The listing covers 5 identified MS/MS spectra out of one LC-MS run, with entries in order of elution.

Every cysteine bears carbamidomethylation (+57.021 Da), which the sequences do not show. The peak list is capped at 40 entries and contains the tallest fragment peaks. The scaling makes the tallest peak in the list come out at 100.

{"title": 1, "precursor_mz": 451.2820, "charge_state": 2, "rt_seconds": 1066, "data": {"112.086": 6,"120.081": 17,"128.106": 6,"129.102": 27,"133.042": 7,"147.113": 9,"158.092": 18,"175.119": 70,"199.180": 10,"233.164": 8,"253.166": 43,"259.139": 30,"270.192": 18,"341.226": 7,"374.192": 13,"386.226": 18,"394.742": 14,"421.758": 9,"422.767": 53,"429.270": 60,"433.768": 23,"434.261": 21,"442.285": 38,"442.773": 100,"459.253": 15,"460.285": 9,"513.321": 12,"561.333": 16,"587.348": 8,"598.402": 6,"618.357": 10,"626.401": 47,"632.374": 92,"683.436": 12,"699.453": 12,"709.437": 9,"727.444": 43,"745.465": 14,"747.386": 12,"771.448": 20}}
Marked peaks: 175.119: y1 | 460.285: y4 | 561.333: y5 | 632.374: y6 | 394.742: y7++ | 270.192: b2 | 341.226: b3 | 442.285: b4 | 513.321: b5 | 626.401: b6 | 727.444: b7 | 158.092: y1-NH3 | 259.139: y2-NH3 | 771.448: y7-NH3 | 386.226: y7-NH3++ | 253.166: b2-NH3 | 709.437: b7-H2O | 598.402: a6 | 699.453: a7 | 442.773: prec-NH3++ | 112.086: Imm-R-NH3
Rank 1: IRATALTR (prob. 99%)
Precursor mass error: -1.2 ppm

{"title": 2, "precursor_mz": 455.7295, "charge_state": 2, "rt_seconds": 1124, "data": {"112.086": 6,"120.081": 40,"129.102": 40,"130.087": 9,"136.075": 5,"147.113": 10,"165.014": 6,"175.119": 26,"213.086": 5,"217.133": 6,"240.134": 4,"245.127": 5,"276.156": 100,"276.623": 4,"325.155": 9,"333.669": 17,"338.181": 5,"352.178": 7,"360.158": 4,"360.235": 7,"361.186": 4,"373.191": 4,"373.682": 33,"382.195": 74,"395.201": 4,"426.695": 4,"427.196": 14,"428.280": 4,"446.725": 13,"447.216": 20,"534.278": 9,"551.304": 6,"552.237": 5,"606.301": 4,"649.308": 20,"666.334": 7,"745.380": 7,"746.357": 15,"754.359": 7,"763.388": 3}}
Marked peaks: 175.119: y1 | 338.181: y2 | 551.304: y4 | 276.156: y4++ | 666.334: y5 | 333.669: y5++ | 763.388: y6 | 382.195: y6++ | 245.127: b2 | 360.158: b3 | 534.278: y4-NH3 | 649.308: y5-NH3 | 325.155: y5-NH3++ | 745.380: y6-H2O | 746.357: y6-NH3 | 373.191: y6-H2O++ | 373.682: y6-NH3++ | 217.133: a2 | 446.725: prec-H2O++ | 447.216: prec-NH3++ | 213.086: internal-PD | 112.086: Imm-R-NH3 | 120.081: Imm-F | 136.075: Imm-Y
Rank 1: FPDGRYR (prob. 95%)
Precursor mass error: -1.4 ppm

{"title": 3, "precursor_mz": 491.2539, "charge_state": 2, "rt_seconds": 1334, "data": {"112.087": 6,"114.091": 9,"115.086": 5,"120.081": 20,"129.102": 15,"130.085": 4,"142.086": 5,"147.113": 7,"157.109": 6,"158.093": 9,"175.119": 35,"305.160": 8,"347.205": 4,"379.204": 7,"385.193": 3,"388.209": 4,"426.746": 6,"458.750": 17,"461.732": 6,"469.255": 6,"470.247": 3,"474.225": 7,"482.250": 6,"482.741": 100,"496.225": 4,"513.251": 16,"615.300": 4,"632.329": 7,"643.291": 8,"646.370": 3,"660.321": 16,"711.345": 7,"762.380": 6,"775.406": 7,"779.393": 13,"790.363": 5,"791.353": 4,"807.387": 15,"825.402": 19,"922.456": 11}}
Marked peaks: 175.119: y1 | 469.255: y3 | 825.402: y6 | 385.193: b3 | 513.251: b4 | 660.321: b5 | 807.387: b6 | 157.109: y1-H2O | 158.093: y1-NH3 | 305.160: y2-NH3 | 496.225: b4-NH3 | 643.291: b5-NH3 | 790.363: b6-NH3 | 632.329: a5 | 779.393: a6 | 482.250: prec-H2O++ | 482.741: prec-NH3++ | 112.087: Imm-R-NH3 | 120.081: Imm-F
Rank 1: RNNQFFR (prob. 99%)
Precursor mass error: -0.8 ppm

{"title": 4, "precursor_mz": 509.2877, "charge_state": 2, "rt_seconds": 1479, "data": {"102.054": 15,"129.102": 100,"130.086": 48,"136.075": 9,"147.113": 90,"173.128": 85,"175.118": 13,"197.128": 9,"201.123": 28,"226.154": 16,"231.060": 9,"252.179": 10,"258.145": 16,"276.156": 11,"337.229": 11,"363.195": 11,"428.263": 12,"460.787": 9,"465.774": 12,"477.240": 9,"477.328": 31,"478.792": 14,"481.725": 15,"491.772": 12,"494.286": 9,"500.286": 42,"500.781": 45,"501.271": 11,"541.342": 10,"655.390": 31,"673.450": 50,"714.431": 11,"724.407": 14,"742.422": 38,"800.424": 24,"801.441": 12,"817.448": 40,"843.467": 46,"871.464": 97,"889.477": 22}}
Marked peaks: 147.113: y1 | 276.156: y2 | 817.448: y7 | 465.774: y8++ | 201.123: b2 | 428.263: b4 | 541.342: b5 | 655.390: b6 | 742.422: b7 | 871.464: b8 | 129.102: y1-H2O | 130.086: y1-NH3 | 258.145: y2-H2O | 800.424: y7-NH3 | 724.407: b7-H2O | 173.128: a2 | 714.431: a7 | 843.467: a8 | 500.286: prec-H2O++ | 102.054: Imm-E
Rank 1: SLARLNSEK (prob. 99%)
Precursor mass error: -0.6 ppm

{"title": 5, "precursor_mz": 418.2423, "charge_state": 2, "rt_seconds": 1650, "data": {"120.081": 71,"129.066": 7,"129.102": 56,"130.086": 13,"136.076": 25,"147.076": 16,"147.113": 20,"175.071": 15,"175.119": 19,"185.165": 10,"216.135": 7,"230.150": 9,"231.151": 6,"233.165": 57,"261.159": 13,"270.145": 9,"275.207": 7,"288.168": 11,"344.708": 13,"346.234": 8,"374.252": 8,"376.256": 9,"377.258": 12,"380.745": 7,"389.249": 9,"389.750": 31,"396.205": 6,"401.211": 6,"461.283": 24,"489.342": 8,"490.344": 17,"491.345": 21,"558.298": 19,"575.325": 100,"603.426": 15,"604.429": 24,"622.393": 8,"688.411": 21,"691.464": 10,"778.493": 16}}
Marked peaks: 175.119: y1 | 374.252: y3 | 461.283: y4 | 575.325: y5 | 288.168: y5++ | 688.411: y6 | 344.708: y6++ | 261.159: b2 | 558.298: y5-NH3 | 233.165: a2 | 216.135: internal-SK | 401.211: internal-NSKA | 120.081: Imm-F
Rank 1: FLNSKAR (prob. 98%)
Precursor mass error: -1.4 ppm

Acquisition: Sample conditions: run type: standard. The spectra were recorded with HCD fragmentation. Source: synthetic peptides.